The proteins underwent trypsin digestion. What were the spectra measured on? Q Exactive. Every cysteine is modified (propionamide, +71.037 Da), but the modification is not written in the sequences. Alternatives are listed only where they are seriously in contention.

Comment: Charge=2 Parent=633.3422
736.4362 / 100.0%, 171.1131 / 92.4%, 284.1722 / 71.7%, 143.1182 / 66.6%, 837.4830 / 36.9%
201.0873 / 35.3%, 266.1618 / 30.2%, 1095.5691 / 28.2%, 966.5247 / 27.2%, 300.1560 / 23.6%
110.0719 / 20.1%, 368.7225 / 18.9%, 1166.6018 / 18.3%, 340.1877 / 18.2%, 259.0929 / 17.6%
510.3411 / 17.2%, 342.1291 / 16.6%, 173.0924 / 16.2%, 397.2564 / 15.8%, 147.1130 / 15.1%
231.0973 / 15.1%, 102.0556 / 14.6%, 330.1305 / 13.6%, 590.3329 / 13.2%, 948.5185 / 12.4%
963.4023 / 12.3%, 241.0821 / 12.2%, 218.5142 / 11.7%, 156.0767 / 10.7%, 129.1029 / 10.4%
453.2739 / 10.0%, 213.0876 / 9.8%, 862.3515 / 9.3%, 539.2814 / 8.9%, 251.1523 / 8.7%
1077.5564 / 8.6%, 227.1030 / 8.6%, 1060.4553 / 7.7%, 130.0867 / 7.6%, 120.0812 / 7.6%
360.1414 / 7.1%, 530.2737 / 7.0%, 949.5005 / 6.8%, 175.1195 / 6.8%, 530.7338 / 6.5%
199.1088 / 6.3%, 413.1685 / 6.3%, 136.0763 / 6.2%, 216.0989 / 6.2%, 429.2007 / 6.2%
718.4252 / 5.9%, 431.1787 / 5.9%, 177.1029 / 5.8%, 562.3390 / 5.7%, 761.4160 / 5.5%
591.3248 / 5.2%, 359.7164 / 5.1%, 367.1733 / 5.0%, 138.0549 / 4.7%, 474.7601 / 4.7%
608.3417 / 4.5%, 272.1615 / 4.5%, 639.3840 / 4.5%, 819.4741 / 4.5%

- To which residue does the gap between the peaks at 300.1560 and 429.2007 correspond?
  The difference is 129.0447, which corresponds to glutamate (E), residue mass 129.0426.

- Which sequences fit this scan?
  VAEETPELIHK 0.99

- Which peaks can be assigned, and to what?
  imm(E): 102.0556
imm(H): 110.0719
y1-H2O+: 129.1029
y1-NH3+: 130.0867
a2+: 143.1182
y1+: 147.1130
b2+: 171.1131
internal AE-CO: 173.0924
internal TP: 199.1088
internal AE: 201.0873
internal ET-H2O: 213.0876
internal PE: 227.1030
internal ET: 231.0973
internal EE-H2O: 241.0821
internal IH: 251.1523
internal EE: 259.0929
y2-H2O+: 266.1618
a3+: 272.1615
y2+: 284.1722
b3+: 300.1560
internal AEE: 330.1305
internal PEL: 340.1877
internal EET-H2O: 342.1291
y6-H2O++: 359.7164
internal EET: 360.1414
y6++: 368.7225
y3+: 397.2564
b4+: 429.2007
internal AEET: 431.1787
internal PELI: 453.2739
y8-H2O++: 474.7601
y4+: 510.3411
y9-H2O++: 539.2814
internal PELIH: 590.3329
y5+: 639.3840
y6-H2O+: 718.4252
y6+: 736.4362
y7-H2O+: 819.4741
y7+: 837.4830
y8-H2O+: 948.5185
y8-NH3+: 949.5005
y8+: 966.5247
y9-H2O+: 1077.5564
y9+: 1095.5691
y10+: 1166.6018

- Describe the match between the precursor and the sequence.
  Expected m/z 633.3404; deviation +2.8 ppm.